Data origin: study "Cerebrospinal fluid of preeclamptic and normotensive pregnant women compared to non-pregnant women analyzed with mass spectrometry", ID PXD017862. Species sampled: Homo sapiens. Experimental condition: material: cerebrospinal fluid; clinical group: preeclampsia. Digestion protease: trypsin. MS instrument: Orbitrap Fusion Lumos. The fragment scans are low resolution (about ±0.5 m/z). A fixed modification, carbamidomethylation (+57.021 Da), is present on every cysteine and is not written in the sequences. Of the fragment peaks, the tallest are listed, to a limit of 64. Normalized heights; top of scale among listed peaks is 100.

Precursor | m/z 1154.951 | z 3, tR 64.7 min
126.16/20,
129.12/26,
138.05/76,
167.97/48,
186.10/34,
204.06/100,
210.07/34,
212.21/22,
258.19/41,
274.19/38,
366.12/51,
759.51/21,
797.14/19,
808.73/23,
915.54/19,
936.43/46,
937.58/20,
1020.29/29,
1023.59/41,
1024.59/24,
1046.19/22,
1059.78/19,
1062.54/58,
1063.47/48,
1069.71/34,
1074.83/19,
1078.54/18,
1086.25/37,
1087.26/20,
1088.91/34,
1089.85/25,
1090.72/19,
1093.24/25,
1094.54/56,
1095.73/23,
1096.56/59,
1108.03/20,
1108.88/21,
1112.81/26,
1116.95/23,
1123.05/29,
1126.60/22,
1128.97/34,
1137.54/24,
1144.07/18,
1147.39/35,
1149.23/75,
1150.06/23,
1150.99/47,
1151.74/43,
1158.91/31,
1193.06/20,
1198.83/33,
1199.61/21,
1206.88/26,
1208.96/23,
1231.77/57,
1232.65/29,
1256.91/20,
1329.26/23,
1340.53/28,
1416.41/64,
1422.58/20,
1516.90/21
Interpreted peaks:
936.43,y8
1023.59,y9
1094.54,y10
1231.77,y11
1516.90,y13
1158.91,y20^2
1329.26,y23^2
1422.58,y24^2
258.19,b2
1147.39,b10
1116.95,b19^2
915.54,b16-18^2
1149.23,prec-18^3
937.58,y8 13C
1024.59,y9 13C
1095.73,y10 13C
1232.65,y11 13C
Leading candidate: EKAGFSWIEVTFKNPLVWVHASPEHVVVTR (90%)
Modified residues: none; Bonds covered: 9 of 29; From protein: Inter-alpha-trypsin inhibitor heavy chain H4 (ITIH4, Q14624); Position in protein: 776-805; Observed mass: 3461.831 Da; Order taken from the database: E1-K2, A3-S6, I8-V10, T11-V17, W18-V19, P23-R30